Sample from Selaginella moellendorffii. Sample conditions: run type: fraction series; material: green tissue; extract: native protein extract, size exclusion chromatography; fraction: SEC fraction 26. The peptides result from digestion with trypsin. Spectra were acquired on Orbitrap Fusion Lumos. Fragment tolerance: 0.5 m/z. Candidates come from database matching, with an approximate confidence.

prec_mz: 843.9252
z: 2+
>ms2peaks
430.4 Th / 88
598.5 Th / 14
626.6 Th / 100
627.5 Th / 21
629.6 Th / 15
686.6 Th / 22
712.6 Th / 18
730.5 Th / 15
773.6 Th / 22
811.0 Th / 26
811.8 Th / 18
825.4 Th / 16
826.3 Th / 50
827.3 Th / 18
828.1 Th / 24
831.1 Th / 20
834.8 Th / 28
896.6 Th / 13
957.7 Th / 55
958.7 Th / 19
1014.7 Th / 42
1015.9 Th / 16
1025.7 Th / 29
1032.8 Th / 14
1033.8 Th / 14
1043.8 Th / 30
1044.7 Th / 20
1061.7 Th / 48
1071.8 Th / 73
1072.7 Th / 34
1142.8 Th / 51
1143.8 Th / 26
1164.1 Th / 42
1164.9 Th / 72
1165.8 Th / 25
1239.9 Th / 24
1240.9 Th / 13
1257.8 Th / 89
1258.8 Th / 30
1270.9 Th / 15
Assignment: ESVTQAGGPSFPVPTGR - confident, 99%
Molecular formula: C73H115N21O25
Theoretical neutral mass: 1685.8373 Da
Precursor error: -0.9 ppm
Share of listed intensity explained: 67%
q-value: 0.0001
Neutral mass: 1685.836 Da
Order taken from the database: E1-V3, P9-S10, P12-V13, P14-R17
Assignments: 626.6 y6; 1257.8 b13; 430.4 y4; 1071.8 y11; 957.7 y9; 1142.8 y12; 1061.7 b11; 1014.7 y10; 1072.7 y11+i; 1043.8 b11-18; 1258.8 b13+i; 1143.8 y12+i; 1239.9 b13-18; 773.6 y7; 686.6 y14^2; 627.5 y6+i; 958.7 y9+i; 712.6 b8-18; 1015.9 y10+i; 730.5 b8; 1270.9 y13; 598.5 b6-18; 896.6 b10-18; 1240.9 b13-18+i